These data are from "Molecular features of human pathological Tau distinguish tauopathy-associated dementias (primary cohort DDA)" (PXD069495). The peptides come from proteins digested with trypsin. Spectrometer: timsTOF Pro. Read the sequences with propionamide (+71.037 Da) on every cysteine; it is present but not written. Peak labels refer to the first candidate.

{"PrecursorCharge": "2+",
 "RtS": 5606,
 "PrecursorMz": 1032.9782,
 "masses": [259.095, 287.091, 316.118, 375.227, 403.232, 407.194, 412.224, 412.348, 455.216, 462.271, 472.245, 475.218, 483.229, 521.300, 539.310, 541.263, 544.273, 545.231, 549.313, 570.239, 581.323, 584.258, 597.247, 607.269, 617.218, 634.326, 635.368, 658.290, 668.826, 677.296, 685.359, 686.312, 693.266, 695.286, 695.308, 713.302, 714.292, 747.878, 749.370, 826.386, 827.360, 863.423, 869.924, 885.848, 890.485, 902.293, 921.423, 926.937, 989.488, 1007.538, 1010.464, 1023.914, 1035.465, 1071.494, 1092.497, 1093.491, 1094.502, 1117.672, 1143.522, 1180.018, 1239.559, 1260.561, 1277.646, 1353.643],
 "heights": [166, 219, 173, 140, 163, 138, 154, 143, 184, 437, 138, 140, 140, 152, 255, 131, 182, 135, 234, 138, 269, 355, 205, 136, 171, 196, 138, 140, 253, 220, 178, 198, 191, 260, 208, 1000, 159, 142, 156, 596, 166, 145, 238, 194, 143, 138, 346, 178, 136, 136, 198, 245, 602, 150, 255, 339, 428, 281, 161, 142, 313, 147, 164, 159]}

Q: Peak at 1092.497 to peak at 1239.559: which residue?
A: The gap is 147.062, which matches phenylalanine (F), residue mass 147.068.

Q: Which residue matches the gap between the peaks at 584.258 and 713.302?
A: The gap equals 129.044 and corresponds to glutamate (E), which has a residue mass of 129.043.

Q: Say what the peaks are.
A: 462.27 (y4), 1092.50 (y10), 1239.56 (y11 +F), 926.94 (y16^2), 455.22 (b4), 584.26 (b5 +E), 713.30 (b6 +E), 826.39 (b7 +L), 695.29 (b6-H2O), 1093.49 (y10+i), 1094.50 (y10+2i)

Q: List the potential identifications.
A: [Gln->pyro-Glu]-QTLEEELFGNNEESPAFK [firm]